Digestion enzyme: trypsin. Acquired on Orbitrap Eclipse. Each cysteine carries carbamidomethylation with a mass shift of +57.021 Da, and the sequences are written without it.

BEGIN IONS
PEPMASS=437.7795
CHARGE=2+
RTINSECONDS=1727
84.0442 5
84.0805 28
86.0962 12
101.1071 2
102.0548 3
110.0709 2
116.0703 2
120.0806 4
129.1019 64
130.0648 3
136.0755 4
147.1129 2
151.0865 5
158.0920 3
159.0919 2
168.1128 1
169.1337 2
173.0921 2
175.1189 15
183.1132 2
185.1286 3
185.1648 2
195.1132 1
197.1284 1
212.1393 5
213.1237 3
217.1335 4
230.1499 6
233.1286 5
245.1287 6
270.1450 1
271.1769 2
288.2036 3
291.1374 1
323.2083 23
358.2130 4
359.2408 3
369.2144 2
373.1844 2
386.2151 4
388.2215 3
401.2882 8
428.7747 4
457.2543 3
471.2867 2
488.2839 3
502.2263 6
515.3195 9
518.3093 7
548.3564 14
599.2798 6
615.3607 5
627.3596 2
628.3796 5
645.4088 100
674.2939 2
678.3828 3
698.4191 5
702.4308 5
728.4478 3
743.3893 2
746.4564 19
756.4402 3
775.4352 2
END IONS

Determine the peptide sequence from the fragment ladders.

Precursor at m/z 437.7795 and 2+, hence neutral mass 873.544 Da.

Reading from the C-terminal end, the y series starts at water plus a proton (19.018):
y1 175.1189: +156.1011 = R
y2 288.2036: +113.0847 = L/I
y3 401.2882: +113.0846 = L/I
y4 548.3564: +147.0682 = F
y5 645.4088: +97.0524 = P
y6 746.4564: +101.0476 = T
Taking the last y ion from MH+ leaves 128.10 = K

The match is KTPFIIR (calculated mass 873.544 Da). These steps cannot tell L from I.

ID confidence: confident
Interpreted peaks:
- Imm-K-NH3, 84.0805
- Imm-L/I, 86.0962
- a1, 101.1071
- Imm-F, 120.0806
- y1-NH3, 158.0920
- y1, 175.1189
- b2-H2O, 212.1393
- b2-NH3, 213.1237
- PF-CO internal, 217.1335
- b2, 230.1499
- PF internal, 245.1287
- y2-NH3, 271.1769
- y2, 288.2036
- y5 2+, 323.2083
- PFI internal, 358.2130
- y3, 401.2882
- prec-H2O 2+, 428.7747
- y4, 548.3564
- y5-NH3, 628.3796
- y5, 645.4088
- y6-H2O, 728.4478
- y6, 746.4564